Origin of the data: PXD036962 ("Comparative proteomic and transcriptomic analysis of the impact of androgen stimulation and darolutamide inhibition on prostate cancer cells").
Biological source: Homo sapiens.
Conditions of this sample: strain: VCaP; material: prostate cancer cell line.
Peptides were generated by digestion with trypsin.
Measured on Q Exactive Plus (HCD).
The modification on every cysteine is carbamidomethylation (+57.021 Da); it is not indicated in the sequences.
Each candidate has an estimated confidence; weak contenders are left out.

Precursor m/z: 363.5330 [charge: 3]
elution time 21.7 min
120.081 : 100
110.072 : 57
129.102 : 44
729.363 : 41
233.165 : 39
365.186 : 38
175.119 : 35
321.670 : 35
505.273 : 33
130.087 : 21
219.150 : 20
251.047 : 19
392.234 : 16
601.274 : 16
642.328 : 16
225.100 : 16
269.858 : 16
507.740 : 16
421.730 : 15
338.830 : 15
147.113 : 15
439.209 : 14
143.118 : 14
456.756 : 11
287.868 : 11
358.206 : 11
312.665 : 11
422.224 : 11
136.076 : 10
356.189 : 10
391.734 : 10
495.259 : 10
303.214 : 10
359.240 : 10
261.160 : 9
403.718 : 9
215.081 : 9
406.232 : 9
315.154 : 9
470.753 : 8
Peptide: VFLSHSDRK - 0.99
Modifications: none
Molecular formula: C48H77N15O14
Error: -0.2 ppm
Matched intensity: 65%
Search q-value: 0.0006
Organism: Homo sapiens
Neutral mass: 1087.577 Da
Explained peaks:
120.081 : 100 [Imm-F]
110.072 : 57 [Imm-H]
129.102 : 44 [y1-H2O]
729.363 : 41 [y6]
233.165 : 39 [int(FL-CO)]
365.186 : 38 [y6²⁺]
175.119 : 35 [n/a]
321.670 : 35 [y5²⁺]
505.273 : 33 [y4]
130.087 : 21 [y1-NH3]
219.150 : 20 [a2]
251.047 : 19 [n/a]
392.234 : 16 [n/a]
601.274 : 16 [n/a]
642.328 : 16 [y5]
225.100 : 16 [int(SH)]
269.858 : 16 [n/a]
507.740 : 16 [n/a]
421.730 : 15 [y7²⁺]
338.830 : 15 [n/a]
147.113 : 15 [y1]
439.209 : 14 [n/a]
143.118 : 14 [n/a]
456.756 : 11 [n/a]
287.868 : 11 [n/a]
358.206 : 11 [n/a]
312.665 : 11 [y5-H2O²⁺]
422.224 : 11 [n/a]
136.076 : 10 [n/a]
356.189 : 10 [n/a]
391.734 : 10 [n/a]
495.259 : 10 [y8²⁺]
303.214 : 10 [y2]
359.240 : 10 [n/a]
261.160 : 9 [int(FL)]
403.718 : 9 [n/a]
215.081 : 9 [n/a]
406.232 : 9 [n/a]
315.154 : 9 [n/a]
470.753 : 8 [n/a]